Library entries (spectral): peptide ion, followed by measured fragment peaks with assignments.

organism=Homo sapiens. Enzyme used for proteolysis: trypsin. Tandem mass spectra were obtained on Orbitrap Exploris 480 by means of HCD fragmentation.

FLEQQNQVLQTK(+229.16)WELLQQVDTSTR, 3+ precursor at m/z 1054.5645
110.071:0.23
120.081:1.00 [imm F]
138.055:0.34
168.066:0.15
175.119:0.18 [y1]
204.087:0.23
230.170:0.71 [cleaved tag]
233.165:0.95 [a2]
240.098:0.34
243.108:0.24 [int QN]
257.125:0.16 [int QQ]
261.160:0.46 [b2]
284.124:0.20
354.141:0.22
368.158:0.16
371.170:0.16 [int QQN]
376.276:0.19
390.203:0.19 [b3]
464.245:0.89 [y4]
482.201:0.17
579.272:0.27 [y5]
678.341:0.20 [y6]
806.388:0.22 [y7]
917.498:0.30
934.460:0.33 [y8]
967.542:0.23 [y14++]
968.032:0.29
1023.059:0.17 [y15-NH3++]
1023.547:0.19
1031.568:0.29 [y15++]
1047.545:0.31 [y9]
1088.107:0.33 [y16++]
1088.606:0.63 [y16++ 13C]
1137.628:0.19 [y17++]
1138.136:0.35 [y17++ 13C]
1160.622:0.30 [y10]
1259.675:0.16
1289.667:0.17 [y11]
1475.740:0.25 [y12]
1476.751:0.26 [y12 13C]
Confidence: secure, 99%

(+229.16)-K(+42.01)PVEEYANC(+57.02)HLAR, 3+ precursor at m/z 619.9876
110.071:0.31 [imm H]
120.081:0.08
136.075:0.33 [imm Y]
169.133:0.16 [int PV-CO]
175.118:0.08 [y1]
191.089:0.05
197.129:0.05 [int PV]
225.103:0.04
230.170:0.37 [cleaved tag]
246.157:0.09 [y2]
248.180:0.25
251.148:0.05 [int HL]
326.172:0.10 [int PVE]
359.238:0.07 [y3]
376.276:0.13
399.273:0.07
400.275:1.00 [b1]
496.303:0.07 [y4]
506.313:0.05
519.313:0.16
566.303:0.04
568.401:0.06 [a3]
576.326:0.06
592.370:0.08
596.396:0.10 [b3]
656.327:0.08 [y5]
725.438:0.09 [b4]
753.346:0.06 [y6-NH3]
770.370:0.15 [y6]
824.398:0.06 [y7-NH3]
841.409:0.16 [y7]
854.473:0.13 [b5]
876.964:0.04
1004.477:0.12 [y8]
1133.503:0.07 [y9]
1262.567:0.09 [y10]
Confidence: probable, 90%